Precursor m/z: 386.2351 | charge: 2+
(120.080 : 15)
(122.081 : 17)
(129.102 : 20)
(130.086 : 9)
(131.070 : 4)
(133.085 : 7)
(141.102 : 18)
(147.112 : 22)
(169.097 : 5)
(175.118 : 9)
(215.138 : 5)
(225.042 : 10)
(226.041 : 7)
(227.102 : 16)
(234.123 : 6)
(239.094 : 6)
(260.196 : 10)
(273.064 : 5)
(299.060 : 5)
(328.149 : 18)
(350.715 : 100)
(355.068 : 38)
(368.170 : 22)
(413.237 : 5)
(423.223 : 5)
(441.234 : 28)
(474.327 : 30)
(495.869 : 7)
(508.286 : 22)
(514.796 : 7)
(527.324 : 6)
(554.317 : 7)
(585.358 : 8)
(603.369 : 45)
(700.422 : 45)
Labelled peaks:
147.11  y1 +K
260.20  y2 +L
474.33  y4 +TL
603.37  y5 +E
700.42  y6 +P
350.72  y6^2+
169.10  b2 +AP
129.10  y1-18
130.09  y1-17
585.36  y5-18
141.10  a2
215.14  int. TL
227.10  int. PE
328.15  int. PET
441.23  int. PETL
554.32  int. PETLL
Shortlist:
1) APETLLK [0.99]
Modified residues: none
Elemental formula: C35H62N8O11
Monoisotopic mass: 770.4538 Da
Intensity explained: 66%

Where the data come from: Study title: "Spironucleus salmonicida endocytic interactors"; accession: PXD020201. The sample comes from Spironucleus salmonicida. The study looks at the endocytic system of Giardia lamblia and related metamonads, including clathrin heavy chain (CHC) and light chain across lineages. For Spironucleus salmonicida, HA-tagged CHC interactors were identified by native (non-cross-linked) co-immunoprecipitation, with co-IPs from non-transgenic wild-type parasites as controls. Recorded for this sample: extract: native anti-HA co-immunoprecipitation eluate. The protease used was trypsin. Recorded on Orbitrap Fusion Lumos.